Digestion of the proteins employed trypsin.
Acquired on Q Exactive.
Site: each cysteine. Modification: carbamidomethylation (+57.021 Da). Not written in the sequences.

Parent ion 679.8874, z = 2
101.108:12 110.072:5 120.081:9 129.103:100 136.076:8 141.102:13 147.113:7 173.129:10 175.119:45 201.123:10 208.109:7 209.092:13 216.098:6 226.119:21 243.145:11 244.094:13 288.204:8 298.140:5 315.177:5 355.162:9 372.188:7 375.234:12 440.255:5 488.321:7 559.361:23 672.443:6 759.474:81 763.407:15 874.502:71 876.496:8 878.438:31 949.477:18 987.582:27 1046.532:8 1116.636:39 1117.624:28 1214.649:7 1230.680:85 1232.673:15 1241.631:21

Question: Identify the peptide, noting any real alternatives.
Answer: KNELDSIALSIR
Est. probability: 99%

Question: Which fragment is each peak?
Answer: {"a1": 101.108, "int SI-CO": 173.129, "y1": 175.119, "int SI": 201.123, "int NE-CO": 216.098, "b2-NH3": 226.119, "b2": 243.145, "int NE": 244.094, "y2": 288.204, "b3-NH3": 355.162, "b3": 372.188, "y3": 375.234, "y4": 488.321, "y5": 559.361, "y6": 672.443, "y7": 759.474, "y8": 874.502, "y9": 987.582, "y10": 1116.636, "y11": 1230.680}

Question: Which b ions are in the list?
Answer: b2 and b3.

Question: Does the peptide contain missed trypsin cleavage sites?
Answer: Missed after K1; count 1.